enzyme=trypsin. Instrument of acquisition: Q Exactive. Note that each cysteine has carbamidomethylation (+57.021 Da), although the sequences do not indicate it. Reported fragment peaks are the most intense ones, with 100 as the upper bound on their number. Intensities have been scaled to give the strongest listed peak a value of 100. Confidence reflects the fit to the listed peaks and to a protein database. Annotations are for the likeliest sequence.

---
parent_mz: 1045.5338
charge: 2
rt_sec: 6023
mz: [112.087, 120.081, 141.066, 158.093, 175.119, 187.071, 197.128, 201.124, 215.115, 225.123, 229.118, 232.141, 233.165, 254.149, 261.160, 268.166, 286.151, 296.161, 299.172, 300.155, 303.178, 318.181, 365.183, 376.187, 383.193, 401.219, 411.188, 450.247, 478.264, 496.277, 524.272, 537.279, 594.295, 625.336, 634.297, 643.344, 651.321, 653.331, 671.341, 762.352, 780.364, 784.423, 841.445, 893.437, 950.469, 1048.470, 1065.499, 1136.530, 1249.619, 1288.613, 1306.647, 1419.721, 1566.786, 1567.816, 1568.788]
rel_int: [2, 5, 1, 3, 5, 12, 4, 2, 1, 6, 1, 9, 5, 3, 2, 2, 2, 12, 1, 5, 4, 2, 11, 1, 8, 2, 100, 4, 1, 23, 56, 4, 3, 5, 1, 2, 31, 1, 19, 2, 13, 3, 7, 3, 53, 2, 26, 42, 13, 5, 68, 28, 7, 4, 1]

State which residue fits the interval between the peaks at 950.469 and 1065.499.
Gap: 115.030 | Match: aspartate (D) | Residue mass: 115.027

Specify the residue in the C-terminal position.
Arginine, written R.

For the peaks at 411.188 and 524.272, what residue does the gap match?
Between the peaks lies a gap of 113.084, matching leucine or isoleucine (L/I), for which the residue mass is 113.084.

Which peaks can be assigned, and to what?
175.119  y1 +R
232.141  y2 +G
303.178  y3 +A
450.247  y4 +F
537.279  y5 +S
594.295  y6 +G
651.321  y7 +G
780.364  y8 +E
950.469  y10 +GL
1065.499  y11 +D
1136.530  y12 +A
1249.619  y13 +L
1306.647  y14 +G
1419.721  y15 +L
1566.786  y16 +F
225.123  b2 +[-17.0265]-QI
296.161  b3 +A
411.188  b4 +D
524.272  b5 +L
671.341  b6 +F
784.423  b7 +L
841.445  b8 +G
158.093  y1-17
215.115  y2-17
286.151  y3-17
634.297  y7-17
762.352  y8-18
1048.470  y11-17
653.331  b6-18
197.128  a2
268.166  a3
383.193  a4
496.277  a5
643.344  a6
187.071  internal AD
201.124  internal DL-28
229.118  internal DL
233.165  internal LF-28
261.160  internal LF
300.155  internal IAD
318.181  internal FLG
376.187  internal DLF
112.087  imm(R-17)
120.081  imm(F)

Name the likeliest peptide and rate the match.
[-17.0265]-QIADLFLGLADGLEGGSFAGR, 99%

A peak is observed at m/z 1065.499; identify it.
At m/z 1065.499: y11, corresponding to the last 11 residues (DGLEGGSFAGR), charge 1+.

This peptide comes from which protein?
Glycine reductase complex protein GrdD (grdD, S5ZS10, Treponema pedis), residues 6 to 26.

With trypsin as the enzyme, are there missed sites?
Zero missed sites.